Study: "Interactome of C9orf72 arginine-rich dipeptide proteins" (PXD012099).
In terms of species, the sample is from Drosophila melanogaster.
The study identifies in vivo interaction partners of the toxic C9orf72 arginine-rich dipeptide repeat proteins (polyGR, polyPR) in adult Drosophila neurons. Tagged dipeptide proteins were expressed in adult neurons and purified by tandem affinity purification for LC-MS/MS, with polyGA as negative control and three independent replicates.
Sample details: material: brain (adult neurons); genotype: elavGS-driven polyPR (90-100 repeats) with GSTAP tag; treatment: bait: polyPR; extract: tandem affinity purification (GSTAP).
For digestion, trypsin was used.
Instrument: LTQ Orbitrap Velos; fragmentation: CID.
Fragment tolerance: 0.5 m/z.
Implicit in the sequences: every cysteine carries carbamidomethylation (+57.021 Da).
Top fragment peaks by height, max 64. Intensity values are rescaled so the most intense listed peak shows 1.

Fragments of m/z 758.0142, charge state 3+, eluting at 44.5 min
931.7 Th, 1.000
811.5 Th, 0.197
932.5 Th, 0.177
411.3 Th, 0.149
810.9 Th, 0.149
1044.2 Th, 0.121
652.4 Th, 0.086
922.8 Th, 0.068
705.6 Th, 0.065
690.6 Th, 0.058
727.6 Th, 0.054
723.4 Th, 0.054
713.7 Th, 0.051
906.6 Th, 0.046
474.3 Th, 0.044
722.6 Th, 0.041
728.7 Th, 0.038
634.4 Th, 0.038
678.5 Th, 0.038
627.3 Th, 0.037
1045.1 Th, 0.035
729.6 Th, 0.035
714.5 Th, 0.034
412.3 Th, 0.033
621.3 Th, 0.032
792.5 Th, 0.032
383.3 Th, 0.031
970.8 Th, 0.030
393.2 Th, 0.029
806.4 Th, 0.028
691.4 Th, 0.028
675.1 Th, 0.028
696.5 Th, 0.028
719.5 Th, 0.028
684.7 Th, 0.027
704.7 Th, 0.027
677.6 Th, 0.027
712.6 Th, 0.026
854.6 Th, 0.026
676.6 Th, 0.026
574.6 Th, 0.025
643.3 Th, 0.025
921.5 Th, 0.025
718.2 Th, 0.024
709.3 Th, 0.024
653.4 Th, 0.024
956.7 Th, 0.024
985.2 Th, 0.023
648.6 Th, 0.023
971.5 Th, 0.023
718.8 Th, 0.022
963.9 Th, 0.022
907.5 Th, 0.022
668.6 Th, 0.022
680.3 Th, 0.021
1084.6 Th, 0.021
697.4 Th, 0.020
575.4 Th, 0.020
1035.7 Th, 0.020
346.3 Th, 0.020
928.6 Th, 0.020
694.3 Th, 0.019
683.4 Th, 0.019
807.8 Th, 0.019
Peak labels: 931.7 is y24++; 411.3 is b6; 810.9 is y21++; 1044.2 is y27++; 652.4 is b9; 906.6 is y12; 474.3 is y6; 634.4 is b9-H2O; 678.5 is y8; 412.3 is b6 13C; 621.3 is y7; 792.5 is y10; 393.2 is b6-H2O; 806.4 is b11; 854.6 is y22++; 653.4 is b9 13C; 907.5 is y12 13C; 346.3 is y4
Call: GGAPGAPGSPGGGGFGGQGGGGGFGAGGGR (confidence 99%)
Calculated monoisotopic mass: 2271.0166 Da; Error: +1.9 ppm; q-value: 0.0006; Order taken from the database: G1-A3, P4-A6, P7-G8, P10-G11, G12-Q18, G25-A26, G27-R30